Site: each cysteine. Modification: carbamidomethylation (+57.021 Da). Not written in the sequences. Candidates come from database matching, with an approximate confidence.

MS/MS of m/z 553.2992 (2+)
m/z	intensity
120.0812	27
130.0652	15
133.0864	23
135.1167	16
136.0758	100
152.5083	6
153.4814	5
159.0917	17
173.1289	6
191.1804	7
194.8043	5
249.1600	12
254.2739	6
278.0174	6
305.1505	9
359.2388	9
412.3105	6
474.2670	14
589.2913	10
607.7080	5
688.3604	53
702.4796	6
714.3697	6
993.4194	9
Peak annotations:
359.2388  y3 +LAR
474.2670  y4 +D
589.2913  y5 +D
688.3604  y6 +V
305.1505  b2 +[+42.0106]-VY
136.0758  immonium Y
Potential peptides:
- [+42.0106]-VYLVDDLAR: 0.99
Modified residues: acetylation on the N-terminus
Elemental formula: C50H80N12O16
Calculated monoisotopic mass: 1104.5815 Da
Precursor error: +2.1 ppm
Backbone bonds with an ion: 5 of 8
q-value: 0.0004
Organism: Trypanosoma brucei
Order not shown by the fragments: V1-Y2, L7-R9

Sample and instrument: Sample source (organism): Trypanosoma brucei. Sample details: material: cells; time: bloodstream form. For digestion, trypsin was used. Mass spectrometer used: Q Exactive. The peak lists were processed by MaxQuant, which moves fragments of known charge to their 1+ m/z.